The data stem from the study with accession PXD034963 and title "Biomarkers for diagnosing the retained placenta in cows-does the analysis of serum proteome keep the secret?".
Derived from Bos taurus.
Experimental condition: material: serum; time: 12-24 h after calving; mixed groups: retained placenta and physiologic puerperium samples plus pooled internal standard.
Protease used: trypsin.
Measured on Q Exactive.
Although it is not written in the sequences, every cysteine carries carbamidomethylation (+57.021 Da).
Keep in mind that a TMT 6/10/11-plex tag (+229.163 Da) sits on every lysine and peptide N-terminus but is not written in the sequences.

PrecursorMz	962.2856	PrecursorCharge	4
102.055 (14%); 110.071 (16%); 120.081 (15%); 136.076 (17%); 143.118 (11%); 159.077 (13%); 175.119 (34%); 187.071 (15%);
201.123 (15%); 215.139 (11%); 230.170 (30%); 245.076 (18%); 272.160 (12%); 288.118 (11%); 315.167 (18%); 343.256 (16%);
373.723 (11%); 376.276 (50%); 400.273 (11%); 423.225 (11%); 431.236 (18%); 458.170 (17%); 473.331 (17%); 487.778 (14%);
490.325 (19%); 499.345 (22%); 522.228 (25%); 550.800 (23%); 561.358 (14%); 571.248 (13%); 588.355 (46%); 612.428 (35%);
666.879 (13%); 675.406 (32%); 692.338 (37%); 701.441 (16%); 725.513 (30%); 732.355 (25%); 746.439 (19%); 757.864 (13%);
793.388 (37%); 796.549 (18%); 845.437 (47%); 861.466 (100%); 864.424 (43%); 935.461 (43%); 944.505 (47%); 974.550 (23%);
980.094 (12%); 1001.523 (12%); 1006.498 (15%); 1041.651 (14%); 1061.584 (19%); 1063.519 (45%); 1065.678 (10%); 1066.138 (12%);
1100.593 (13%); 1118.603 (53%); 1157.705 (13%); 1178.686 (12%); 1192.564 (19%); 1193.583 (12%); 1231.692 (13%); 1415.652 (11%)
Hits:
#1 EMQGGLVGSDETVALTAFVVIALHHGLAVLPDK - 90%
Elemental formula: C168[13C]8H287N41[15N]2O50S | Calculated monoisotopic mass: 3845.1167 Da | Mass error: -0.9 ppm | Bonds covered: 9 of 32
Peak annotations:
376.276 y1
588.355 y3
701.441 y4
1041.651 y8
1157.705 y20^2
732.355 b5
845.437 b6
944.505 b7
1001.523 b8
1415.652 b12-H2O
272.160 internal TVA
102.055 imm. E
110.071 imm. H
120.081 imm. F
230.170 cleaved tag